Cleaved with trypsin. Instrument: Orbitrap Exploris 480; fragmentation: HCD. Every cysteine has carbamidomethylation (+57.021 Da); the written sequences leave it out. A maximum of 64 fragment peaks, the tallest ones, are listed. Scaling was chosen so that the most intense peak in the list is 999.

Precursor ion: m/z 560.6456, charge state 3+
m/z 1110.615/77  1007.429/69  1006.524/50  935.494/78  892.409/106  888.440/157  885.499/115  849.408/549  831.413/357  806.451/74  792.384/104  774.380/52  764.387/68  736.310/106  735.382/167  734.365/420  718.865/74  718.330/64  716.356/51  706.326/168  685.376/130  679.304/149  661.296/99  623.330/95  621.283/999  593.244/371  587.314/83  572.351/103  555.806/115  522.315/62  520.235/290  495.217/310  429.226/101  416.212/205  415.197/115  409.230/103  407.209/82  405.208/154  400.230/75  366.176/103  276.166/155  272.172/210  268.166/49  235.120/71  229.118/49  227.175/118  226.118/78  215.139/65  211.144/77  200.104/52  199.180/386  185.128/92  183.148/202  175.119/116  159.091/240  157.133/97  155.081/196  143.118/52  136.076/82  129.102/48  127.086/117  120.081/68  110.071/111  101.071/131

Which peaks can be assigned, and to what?
y1 +R 175.119, y2 +P 272.172, y3 +H 409.230, y4 +L 522.315, y5 +Y 685.376, y7 +SL 885.499, y9 +PQ 1110.615, y9^2 555.806, b2 +LI 227.175, y13-NH3^2 718.865, a2 199.180, imm. Q 101.071, imm. H 110.071, imm. Y 136.076

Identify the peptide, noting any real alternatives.
LIQAGSPQSLYLHPR (high, 99%)
Looks chimeric with: IDHEPSLGPLTDETR [z=3] - b2 229.118, y2 276.166, b3 366.176, y3 405.208, b4 495.217, y4 520.235, y5 621.283, b6 679.304, y6 734.365, b7 792.384, b8 849.408, y8 888.440